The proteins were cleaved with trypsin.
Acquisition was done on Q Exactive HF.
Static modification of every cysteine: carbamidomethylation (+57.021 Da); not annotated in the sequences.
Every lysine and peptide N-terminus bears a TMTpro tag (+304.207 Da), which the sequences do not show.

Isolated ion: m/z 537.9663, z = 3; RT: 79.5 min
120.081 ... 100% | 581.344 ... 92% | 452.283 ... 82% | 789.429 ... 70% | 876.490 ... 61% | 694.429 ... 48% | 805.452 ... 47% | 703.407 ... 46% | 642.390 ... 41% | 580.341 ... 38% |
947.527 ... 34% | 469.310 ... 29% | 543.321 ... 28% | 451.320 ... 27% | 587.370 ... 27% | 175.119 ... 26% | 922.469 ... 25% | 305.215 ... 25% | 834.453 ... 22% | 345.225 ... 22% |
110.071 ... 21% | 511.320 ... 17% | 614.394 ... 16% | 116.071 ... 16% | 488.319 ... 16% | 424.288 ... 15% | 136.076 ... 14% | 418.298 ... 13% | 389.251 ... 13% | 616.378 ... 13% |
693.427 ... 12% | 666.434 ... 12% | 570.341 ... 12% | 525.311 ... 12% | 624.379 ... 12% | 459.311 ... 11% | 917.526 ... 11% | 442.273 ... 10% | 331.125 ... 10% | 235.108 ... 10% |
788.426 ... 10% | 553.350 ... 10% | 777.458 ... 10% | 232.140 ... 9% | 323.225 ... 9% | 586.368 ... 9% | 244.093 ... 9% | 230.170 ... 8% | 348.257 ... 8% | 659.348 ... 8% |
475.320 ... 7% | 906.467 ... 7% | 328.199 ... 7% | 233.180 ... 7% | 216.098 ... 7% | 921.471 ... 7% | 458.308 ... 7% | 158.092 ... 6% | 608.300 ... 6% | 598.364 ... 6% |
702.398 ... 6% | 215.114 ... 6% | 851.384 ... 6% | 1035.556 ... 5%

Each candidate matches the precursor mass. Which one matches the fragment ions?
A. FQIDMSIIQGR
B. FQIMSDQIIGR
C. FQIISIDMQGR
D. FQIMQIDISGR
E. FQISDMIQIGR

B (FQIMSDQIIGR). Compare the matched b and y ions: 6 for A, 9 for B, 5 for C, 6 for D and 7 for E.

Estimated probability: 0.99
Fragment matches: 120.081 = imm(F), 158.092 = y1-NH3, 175.119 = y1, 215.114 = y2-NH3, 232.140 = y2, 305.215 = whole tag, 328.199 = y3-NH3, 331.125 = SDQ internal, 345.225 = y3, 424.288 = a1, 452.283 = b1, 458.308 = y4, 580.341 = b2, 586.368 = y5, 693.427 = b3, 788.426 = y7